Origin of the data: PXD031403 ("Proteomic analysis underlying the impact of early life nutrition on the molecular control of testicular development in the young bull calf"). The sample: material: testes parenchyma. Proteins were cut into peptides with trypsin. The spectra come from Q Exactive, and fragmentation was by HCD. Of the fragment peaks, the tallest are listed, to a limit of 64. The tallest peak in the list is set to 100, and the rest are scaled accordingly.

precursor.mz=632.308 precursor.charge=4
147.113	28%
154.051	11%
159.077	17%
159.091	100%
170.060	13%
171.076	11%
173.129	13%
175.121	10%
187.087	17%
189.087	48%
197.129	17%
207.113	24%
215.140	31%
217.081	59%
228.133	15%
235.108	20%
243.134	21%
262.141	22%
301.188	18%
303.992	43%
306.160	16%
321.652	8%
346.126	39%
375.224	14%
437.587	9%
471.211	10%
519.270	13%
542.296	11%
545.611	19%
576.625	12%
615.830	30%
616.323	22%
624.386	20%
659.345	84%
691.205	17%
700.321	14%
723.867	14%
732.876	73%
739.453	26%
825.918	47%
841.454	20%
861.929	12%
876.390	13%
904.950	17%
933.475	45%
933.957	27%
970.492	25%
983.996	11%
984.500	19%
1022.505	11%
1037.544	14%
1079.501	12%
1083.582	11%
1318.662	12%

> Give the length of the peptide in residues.
The peptide has 22 residues.

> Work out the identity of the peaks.
* 147.113 = y1
* 262.141 = y2
* 375.224 = y3
* 841.454 = y7
* 970.492 = y8
* 1083.582 = y9
* 542.296 = y9²⁺
* 615.830 = y10²⁺
* 659.345 = y11²⁺
* 732.876 = y12²⁺
* 825.918 = y13²⁺
* 904.950 = y15²⁺
* 933.475 = y16²⁺
* 983.996 = y17²⁺
* 217.081 = b2
* 346.126 = b3
* 876.390 = b9
* 723.867 = y12-H2O²⁺
* 700.321 = b7-H2O
* 189.087 = a2
* 159.077 = TG internal
* 197.129 = IT-H2O internal
* 207.113 = FS-CO internal
* 215.140 = IT internal
* 235.108 = FS internal
* 243.134 = EI internal
* 159.091 = W immonium
* 984.500 = y17²⁺ iso1

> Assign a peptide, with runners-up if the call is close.
SEEITTGSAWFSFLESHNKLDK
P(correct): 0.99